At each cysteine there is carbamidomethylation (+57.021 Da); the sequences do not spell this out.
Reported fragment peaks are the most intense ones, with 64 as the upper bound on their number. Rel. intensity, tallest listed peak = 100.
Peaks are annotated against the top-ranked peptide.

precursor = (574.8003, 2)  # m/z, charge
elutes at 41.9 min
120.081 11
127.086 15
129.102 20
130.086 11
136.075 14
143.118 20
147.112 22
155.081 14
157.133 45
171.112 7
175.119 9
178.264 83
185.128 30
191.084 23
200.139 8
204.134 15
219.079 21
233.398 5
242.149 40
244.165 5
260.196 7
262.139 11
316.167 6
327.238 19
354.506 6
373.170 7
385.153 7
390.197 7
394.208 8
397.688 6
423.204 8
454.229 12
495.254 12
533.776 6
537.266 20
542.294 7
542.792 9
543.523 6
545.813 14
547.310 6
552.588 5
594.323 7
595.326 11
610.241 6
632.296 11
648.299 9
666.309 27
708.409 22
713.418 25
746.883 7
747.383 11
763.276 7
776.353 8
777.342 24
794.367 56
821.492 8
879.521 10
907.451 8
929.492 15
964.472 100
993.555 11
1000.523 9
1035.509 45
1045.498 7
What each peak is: y(1) (147.112) | y(2) (262.139) | y(3) (390.197) | y(4) (537.266) | y(5) (666.309) | y(6) (794.367) | y(6)²⁺ (397.688) | y(7) (907.451) | y(7)²⁺ (454.229) | y(8) (964.472) | y(9) (1035.509) | b(2) (185.128) | b(3) (242.149) | y(1)-H2O (129.102) | y(1)-NH3 (130.086) | y(3)-NH3 (373.170) | y(5)-H2O (648.299) | y(6)-H2O (776.353) | y(6)-NH3 (777.342) | b(6)-H2O (594.323) | a(2) (157.133) | internal GI-CO (143.118) | internal GI (171.112) | immonium F (120.081)
Peptide: LAGIQEFQDK - very strong
Chemical formula: C51H81N13O17
Theoretical neutral mass: 1147.5873 Da
Precursor mass error: -1.1 ppm
Share of listed intensity explained: 53%
Neutral mass: 1147.586 Da
Order taken from the database: none

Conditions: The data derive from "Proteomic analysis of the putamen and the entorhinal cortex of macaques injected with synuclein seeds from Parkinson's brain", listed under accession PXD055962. Putamen and entorhinal cortex patches lysed in RIPA; 5 µg protein short SDS-PAGE, in-gel trypsin digestion, peptide extraction; label-free LC-MS/MS on Orbitrap Fusion Lumos. Sample details: organism: Papio (baboon). Peptides were produced with trypsin as the protease. The peptide ions were fragmented by HCD; the mass spectrometer was Orbitrap Fusion Lumos.